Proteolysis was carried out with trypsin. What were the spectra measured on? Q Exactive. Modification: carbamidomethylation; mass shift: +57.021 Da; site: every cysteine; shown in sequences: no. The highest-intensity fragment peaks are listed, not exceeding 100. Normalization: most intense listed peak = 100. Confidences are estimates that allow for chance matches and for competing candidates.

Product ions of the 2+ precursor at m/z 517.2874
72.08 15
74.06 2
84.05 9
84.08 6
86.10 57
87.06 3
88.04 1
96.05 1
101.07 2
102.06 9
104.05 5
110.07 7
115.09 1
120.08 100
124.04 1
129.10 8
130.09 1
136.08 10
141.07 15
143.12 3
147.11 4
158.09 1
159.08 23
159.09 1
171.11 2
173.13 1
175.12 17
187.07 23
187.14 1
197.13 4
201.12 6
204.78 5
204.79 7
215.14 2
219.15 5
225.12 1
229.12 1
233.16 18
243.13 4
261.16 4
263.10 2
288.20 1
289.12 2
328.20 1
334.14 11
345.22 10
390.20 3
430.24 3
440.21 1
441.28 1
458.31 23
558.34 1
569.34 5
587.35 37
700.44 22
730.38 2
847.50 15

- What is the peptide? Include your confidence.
  GEFLEIGIR (confidence 99%)

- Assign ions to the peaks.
  y1 = 175.12; y2 = 288.20; y3 = 345.22; y4 = 458.31; y5 = 587.35; y6 = 700.44; y7 = 847.50; b2 = 187.07; b3 = 334.14; y1-NH3 = 158.09; y3-NH3 = 328.20; y4-NH3 = 441.28; y5-H2O = 569.34; a2 = 159.08; int IG-CO = 143.12; int IG = 171.11; int LE-CO = 215.14; int LE-H2O = 225.12; int FL-CO = 233.16; int LE = 243.13; int FL = 261.16; int EFL = 390.20; immonium E-H2O = 84.05; immonium L/I = 86.10; immonium E = 102.06; immonium F = 120.08

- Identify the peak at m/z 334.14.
  The signal at m/z 334.14 is annotated b3: the first 3 residues (GEF), charge 1+.

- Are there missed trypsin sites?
  None were missed.

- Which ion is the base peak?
  What appears at m/z 120.08 is immonium F, namely the immonium ion of phenylalanine.